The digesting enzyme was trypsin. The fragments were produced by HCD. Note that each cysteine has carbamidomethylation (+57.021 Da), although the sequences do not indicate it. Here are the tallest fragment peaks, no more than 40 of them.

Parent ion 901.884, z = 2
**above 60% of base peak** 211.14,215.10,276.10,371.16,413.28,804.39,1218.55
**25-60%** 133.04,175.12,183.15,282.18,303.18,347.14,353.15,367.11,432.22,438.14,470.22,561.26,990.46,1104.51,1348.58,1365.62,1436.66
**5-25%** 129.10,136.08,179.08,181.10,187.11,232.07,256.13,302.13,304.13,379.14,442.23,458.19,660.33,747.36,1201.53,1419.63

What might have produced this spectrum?
[Carbamyl]-YCAFNNWGSVEEQR
Confidence: 0.99

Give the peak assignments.
* 804.39 = y7
* 1218.55 = y10
* 990.46 = y8
* 367.11 = b2
* 1365.62 = y11
* 303.18 = y2
* 175.12 = y1
* 1104.51 = y9
* 438.14 = b3
* 432.22 = y3
* 1436.66 = y12
* 133.04 = imm. C(cam)
* 561.26 = y4
* 187.11 = internal SV
* 747.36 = y6
* 1201.53 = y10-NH3
* 179.08 = a1
* 232.07 = internal CA
* 136.08 = imm. Y
* 1419.63 = y12-NH3
* 660.33 = y5
* 379.14 = internal CAF

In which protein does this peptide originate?
GTPase IMAP family member 5 (GIMAP5, Q96F15), residues 184 to 197.

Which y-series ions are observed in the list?
y1, y2, y3, y4, y5, y6, y7, y8, y9, y10, y11 and y12.

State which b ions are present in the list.
b2 and b3.